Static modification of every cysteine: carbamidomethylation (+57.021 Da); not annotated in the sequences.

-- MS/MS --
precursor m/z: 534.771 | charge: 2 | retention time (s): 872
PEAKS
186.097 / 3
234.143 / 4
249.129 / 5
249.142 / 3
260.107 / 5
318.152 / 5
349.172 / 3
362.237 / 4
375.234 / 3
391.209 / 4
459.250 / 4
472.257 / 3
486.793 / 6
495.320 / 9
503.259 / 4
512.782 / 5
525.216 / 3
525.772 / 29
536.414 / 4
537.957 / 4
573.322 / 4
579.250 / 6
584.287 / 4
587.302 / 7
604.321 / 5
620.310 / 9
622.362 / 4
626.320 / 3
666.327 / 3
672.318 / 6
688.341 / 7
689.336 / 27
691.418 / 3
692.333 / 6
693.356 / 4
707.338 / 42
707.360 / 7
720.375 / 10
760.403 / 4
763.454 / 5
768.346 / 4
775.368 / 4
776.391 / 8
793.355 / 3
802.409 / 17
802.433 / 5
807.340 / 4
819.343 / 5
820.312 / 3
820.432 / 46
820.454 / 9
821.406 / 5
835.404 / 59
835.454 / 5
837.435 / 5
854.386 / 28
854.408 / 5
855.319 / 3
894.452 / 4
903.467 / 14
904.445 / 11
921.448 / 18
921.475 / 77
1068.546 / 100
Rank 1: FTISRDDSK
Confidence: 0.85
Alternatives: FTLSRDDSK, 0.15
Mass alone cannot separate the I and L versions.
Calculated mass: 1067.5247 Da | Share of listed intensity explained: 63% | Bonds covered: 6 of 8 | Measured neutral mass: 1067.527 Da
Marked peaks, assuming the first:
y2+	234.143
b2+	249.129
y3+	349.172
internal ISRD	472.257
precursor-H2O++	525.772
y5+	620.310
y6-H2O+	689.336
y6+	707.338
b6+	720.375
y7-H2O+	802.409
y7+	820.432
b7+	835.404
y8-H2O+	903.467
y8-NH3+	904.445
y8+	921.475
precursor+	1068.546

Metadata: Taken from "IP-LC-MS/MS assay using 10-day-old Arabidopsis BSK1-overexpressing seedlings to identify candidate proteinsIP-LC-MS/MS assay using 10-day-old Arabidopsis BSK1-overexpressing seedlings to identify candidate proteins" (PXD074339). The sample was prepared from Arabidopsis thaliana. Sample details: material: seedlings; time: 10 days; extract: anti-GFP immunoprecipitation. Proteins were digested with trypsin. The instrument in this experiment was timsTOF Pro; ions were fragmented by CID.